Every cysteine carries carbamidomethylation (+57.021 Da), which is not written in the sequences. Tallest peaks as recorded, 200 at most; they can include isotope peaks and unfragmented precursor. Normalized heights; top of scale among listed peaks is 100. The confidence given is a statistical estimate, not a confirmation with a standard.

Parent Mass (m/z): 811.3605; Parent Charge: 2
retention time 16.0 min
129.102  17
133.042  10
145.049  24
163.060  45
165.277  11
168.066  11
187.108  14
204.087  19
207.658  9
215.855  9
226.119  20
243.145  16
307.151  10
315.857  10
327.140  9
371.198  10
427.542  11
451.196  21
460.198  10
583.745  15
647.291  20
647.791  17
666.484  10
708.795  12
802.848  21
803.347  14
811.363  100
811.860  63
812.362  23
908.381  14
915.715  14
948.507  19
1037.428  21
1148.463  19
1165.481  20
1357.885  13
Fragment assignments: 451.196 is y4+; 908.381 is y8+; 1037.428 is y9+; 1165.481 is y10+; 647.291 is y11++; 129.102 is y1-H2O+; 1148.463 is y10-NH3+; 187.108 is a2+; 802.848 is p-NH3++; 811.363 is p++; 133.042 is imm C(cam); 647.791 is y11++ iso1; 803.347 is p-NH3++ iso1; 811.860 is p++ iso1; 812.362 is p++ iso2
Sequence: DVNKQEAEQESGCK
ID confidence: very likely
Mods: only the fixed ones
Calculated mass: 1620.7050 Da
Precursor mass error: +0.9 ppm
Intensity explained: 56%
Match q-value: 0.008
Species: Giardia intestinalis

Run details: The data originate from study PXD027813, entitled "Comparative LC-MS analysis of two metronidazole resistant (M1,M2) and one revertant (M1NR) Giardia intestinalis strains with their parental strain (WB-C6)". In terms of species, the sample is from Giardia lamblia ATCC 50803. Sample details: material: trophozoite cells; medium: TYI-S-33; strain: WB-C6; genotype: parental, metronidazole sensitive. The protease used was trypsin. Note that the data were acquired on Q Exactive Plus with HCD fragmentation.